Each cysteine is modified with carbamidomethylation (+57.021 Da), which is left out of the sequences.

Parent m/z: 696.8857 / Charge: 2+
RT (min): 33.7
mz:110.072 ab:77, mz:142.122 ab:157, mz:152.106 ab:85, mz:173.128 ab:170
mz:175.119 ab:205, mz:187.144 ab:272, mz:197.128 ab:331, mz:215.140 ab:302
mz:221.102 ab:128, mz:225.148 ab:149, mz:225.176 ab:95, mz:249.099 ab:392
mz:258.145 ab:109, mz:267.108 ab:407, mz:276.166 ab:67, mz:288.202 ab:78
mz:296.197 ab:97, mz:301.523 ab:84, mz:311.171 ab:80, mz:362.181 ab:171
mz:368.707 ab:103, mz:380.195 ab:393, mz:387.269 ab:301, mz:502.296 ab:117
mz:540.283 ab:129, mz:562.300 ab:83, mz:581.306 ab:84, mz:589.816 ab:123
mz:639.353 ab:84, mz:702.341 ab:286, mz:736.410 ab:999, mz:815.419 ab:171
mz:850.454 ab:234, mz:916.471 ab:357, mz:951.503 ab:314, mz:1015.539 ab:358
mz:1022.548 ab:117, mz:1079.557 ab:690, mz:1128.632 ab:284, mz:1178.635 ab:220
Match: LTVGATNPHDVLR
Estimated confidence: almost certain
Mods: none
Formula: C60H101N19O19
Precursor mass error: +3.4 ppm
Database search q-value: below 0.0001
Protein match: DNA-directed RNA polymerase subunit beta' (rpoC, A0ABY6I9X6)
Location: 1094-1106
Species: Streptomyces peucetius
Residues the ladder does not order: L1-T2
Fragment annotation:
y1 +R	175.119
y2 +L	288.202
y3 +V	387.269
y4 +D	502.296
y5 +H	639.353
y6 +P	736.410
y6++	368.707
y7 +N	850.454
y8 +T	951.503
y9 +A	1022.548
y10 +G	1079.557
y10++	540.283
y11 +V	1178.635
y11++	589.816
b2 +LT	215.140
y11-NH3++	581.306
b2-H2O	197.128
b3-H2O	296.197
a2	187.144
int TVG	258.145
int PHDVL	562.300
Imm-H	110.072
Probable co-eluting peptide: EHLVTLPAEETR, charge 2, m/z 697.87; its peaks: b2 267.108, y2 276.166, b3 380.195, y6 702.341, y7 815.419, y8 916.471, y9 1015.539, y10 1128.632

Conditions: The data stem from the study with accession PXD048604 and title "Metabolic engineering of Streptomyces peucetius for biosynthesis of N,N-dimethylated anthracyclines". The origin of the sample is Streptomyces peucetius subsp. caesius. Peptides were produced with trypsin as the protease. The instrument was Q Exactive HF, and the fragmentation method was HCD.